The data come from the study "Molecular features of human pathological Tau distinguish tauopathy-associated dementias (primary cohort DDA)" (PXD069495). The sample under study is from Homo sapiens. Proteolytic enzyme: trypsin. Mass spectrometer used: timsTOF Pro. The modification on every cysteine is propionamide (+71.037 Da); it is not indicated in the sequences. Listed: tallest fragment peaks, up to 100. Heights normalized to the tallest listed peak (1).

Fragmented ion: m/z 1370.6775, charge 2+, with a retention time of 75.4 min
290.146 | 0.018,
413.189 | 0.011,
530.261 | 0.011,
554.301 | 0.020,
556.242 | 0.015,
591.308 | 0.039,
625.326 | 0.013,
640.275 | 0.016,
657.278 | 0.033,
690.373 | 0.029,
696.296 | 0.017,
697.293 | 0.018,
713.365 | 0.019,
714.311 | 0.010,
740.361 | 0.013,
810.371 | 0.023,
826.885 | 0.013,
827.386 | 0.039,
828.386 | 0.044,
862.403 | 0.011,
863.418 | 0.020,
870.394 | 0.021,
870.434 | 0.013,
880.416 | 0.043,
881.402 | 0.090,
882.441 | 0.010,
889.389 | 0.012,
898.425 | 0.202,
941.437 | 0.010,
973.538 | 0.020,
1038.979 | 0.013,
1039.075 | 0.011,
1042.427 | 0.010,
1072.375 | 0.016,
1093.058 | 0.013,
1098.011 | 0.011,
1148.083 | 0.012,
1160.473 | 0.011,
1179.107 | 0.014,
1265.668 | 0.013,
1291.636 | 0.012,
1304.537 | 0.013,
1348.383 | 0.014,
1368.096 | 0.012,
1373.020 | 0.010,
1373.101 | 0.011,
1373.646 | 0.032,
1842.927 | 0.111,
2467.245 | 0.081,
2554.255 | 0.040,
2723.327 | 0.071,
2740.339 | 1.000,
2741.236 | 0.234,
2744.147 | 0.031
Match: DASPANTGLAPPPTADQYPSVVLSTDR 90%
Chemical formula: C118H186N32O43; Error: +1.9 ppm; Explained intensity: 69%; Backbone bonds with an ion: 11 of 26; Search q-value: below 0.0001
Peak annotations: 290.146 (y2) | 556.242 (b6) | 591.308 (y5) | 657.278 (b7) | 690.373 (y6) | 696.296 (b8-H2O) | 714.311 (b8) | 810.371 (b9-NH3) | 827.386 (b9) | 870.434 (a10) | 880.416 (b10-H2O) | 881.402 (b10-NH3) | 898.425 (b10) | 973.538 (y9) | 1093.058 (y21++) | 1842.927 (y17) | 2467.245 (y24) | 2554.255 (y25) | 2740.339 (parent)